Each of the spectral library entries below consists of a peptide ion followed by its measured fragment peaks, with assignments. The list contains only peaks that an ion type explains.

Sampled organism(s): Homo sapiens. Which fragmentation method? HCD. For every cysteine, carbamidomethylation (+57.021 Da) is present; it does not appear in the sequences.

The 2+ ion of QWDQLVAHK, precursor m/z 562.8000
961.454[52] "b8-17"
823.405[301] "b7-18"
810.444[473] "y7"
793.422[63] "y7-17"
752.367[195] "b6-18"
695.415[121] "y6"
678.392[176] "y6-17"
654.289[161] "b5-17"
653.308[150] "b5-18"
567.358[292] "y5"
554.286[1000] "p-17^2"
553.790[911] "p-18^2"
541.203[261] "b4-17"
489.740[109] "b8^2"
454.276[362] "y4"
430.171[178] "b3"
413.144[322] "b3-17"
412.160[127] "b3-18"
355.208[494] "y3"
339.699[121] "y6-17^2"
298.116[239] "b2-17"
297.133[65] "b2-18"
287.149[255] "a2"
284.170[273] "y2"
266.160[266] "y2-18"
244.093[214] "internal-DQ"
209.103[210] "internal-AH"
159.091[140] "immonium W"
147.112[302] "y1"
130.086[161] "y1-17"
129.102[329] "y1-18"
110.071[489] "immonium H"
Posterior probability: 90%

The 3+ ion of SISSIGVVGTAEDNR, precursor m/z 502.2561
1017.493[149] "y10"
999.483[236] "y10-18"
942.456[51] "y9-18"
861.404[398] "y8"
843.395[535] "y8-18"
762.336[1000] "y7"
744.327[436] "y7-18"
705.316[249] "y6"
626.351[124] "b7-18"
604.268[490] "y5"
545.293[57] "b6"
533.231[401] "y4"
527.280[134] "b6-18"
515.222[51] "y4-18"
500.248[45] "y10-18^2"
470.263[49] "b5-18"
422.201[123] "y8-18^2"
404.188[196] "y3"
372.669[104] "y7-18^2"
357.214[28] "internal-SIGV"
357.175[57] "b4-18"
345.177[193] "internal-SSIG"
344.158[43] "y6-18^2"
289.162[580] "y2"
288.154[69] "b3"
272.134[62] "y2-17"
270.179[48] "internal-IGV"
270.145[139] "b3-18"
258.144[68] "internal-SIG"
240.134[27] "internal-SIG-18"
230.077[48] "internal-DN"
201.123[308] "b2"
201.086[23] "internal-AE"
Posterior probability: 99%

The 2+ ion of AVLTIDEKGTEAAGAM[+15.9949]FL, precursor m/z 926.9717
1574.776[209] "b16"
1569.750[285] "y15"
1427.739[341] "b15"
1356.679[235] "b14"
1355.622[359] "y13"
1299.673[377] "b13"
1228.641[315] "b12"
1157.601[271] "b11"
894.968[209] "p-64^2"
742.411[100] "b7"
705.379[90] "b15-18^2"
678.855[237] "b14^2"
650.349[96] "b13^2"
614.830[155] "b12^2"
498.333[104] "b5"
480.315[199] "b5-18"
426.206[470] "y3"
423.173[110] "internal-GAM[+15.9949]F"
385.244[664] "b4"
367.233[477] "b4-18"
366.148[93] "internal-AM[+15.9949]F"
347.138[155] "internal-AGAM[+15.9949]"
284.197[488] "b3"
279.171[615] "y2"
276.101[458] "internal-GAM[+15.9949]"
219.078[235] "internal-AM[+15.9949]"
215.138[208] "internal-LT"
200.103[148] "internal-AAG"
187.144[144] "internal-LT-28"
171.112[1000] "b2"
143.118[608] "a2"
120.081[617] "immonium F"
Posterior probability: 99%

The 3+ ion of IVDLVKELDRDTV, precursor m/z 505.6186
1074.577[193] "y9"
975.509[809] "y8"
958.485[49] "y8-17"
957.497[47] "y8-18"
847.415[787] "y7"
829.402[62] "y7-18"
718.373[370] "y6"
701.383[542] "y12^2"
692.373[41] "y12-18^2"
651.849[970] "y11^2"
642.843[132] "y11-18^2"
605.288[142] "y5"
594.334[162] "y10^2"
585.325[81] "y10-18^2"
537.793[217] "y9^2"
490.262[159] "y4"
488.259[394] "y8^2"
479.745[65] "y8-17^2"
427.254[39] "internal-VDLV"
328.187[395] "b3"
229.118[454] "internal-DL"
228.171[94] "internal-VK"
215.103[95] "internal-VD"
213.160[215] "b2"
201.124[349] "y2-18"
185.165[1000] "a2"
Posterior probability: 99%

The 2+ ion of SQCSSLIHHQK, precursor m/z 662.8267
1178.548[59] "b10"
1109.551[954] "y9"
1091.544[56] "y9-18"
949.518[456] "y8"
913.411[85] "b8"
862.482[233] "y7"
775.455[165] "y6"
653.819[251] "p-18^2"
645.274[72] "b6-18"
610.800[160] "y10-17^2"
610.304[85] "y10-18^2"
555.282[389] "y9^2"
549.290[635] "y4"
501.293[238] "internal-LIHH"
412.230[454] "y3"
376.129[190] "b3"
275.171[167] "y2"
275.124[148] "internal-HH"
266.125[151] "internal-HQ"
258.145[190] "y2-17"
257.160[58] "y2-18"
216.098[1000] "b2"
199.072[55] "b2-17"
147.113[146] "y1"
133.043[273] "immonium C(cam)"
129.102[263] "y1-18"
110.071[78] "immonium H"
101.072[56] "immonium Q"
Posterior probability: 99%

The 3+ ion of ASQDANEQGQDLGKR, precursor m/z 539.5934
1030.521[160] "y9"
901.493[274] "y8"
884.455[157] "y8-17"
773.429[817] "y7"
729.847[178] "y13^2"
721.340[467] "y13-17^2"
712.828[198] "b14-18^2"
665.821[1000] "y12^2"
657.814[266] "y12-17^2 iso1"
657.307[221] "y12-17^2"
608.308[545] "y11^2"
588.349[297] "y5"
572.788[377] "y10^2"
533.588[191] "p-18^3"
515.766[168] "y9^2"
507.257[155] "y9-17^2"
506.764[234] "y9-18^2"
473.321[332] "y4"
451.245[161] "y8^2"
442.734[144] "y8-17^2"
387.215[179] "y7^2"
360.234[237] "y3"
175.119[652] "y1"
159.077[462] "b2"
141.065[191] "b2-18"
131.082[445] "a2"
Posterior probability: 99%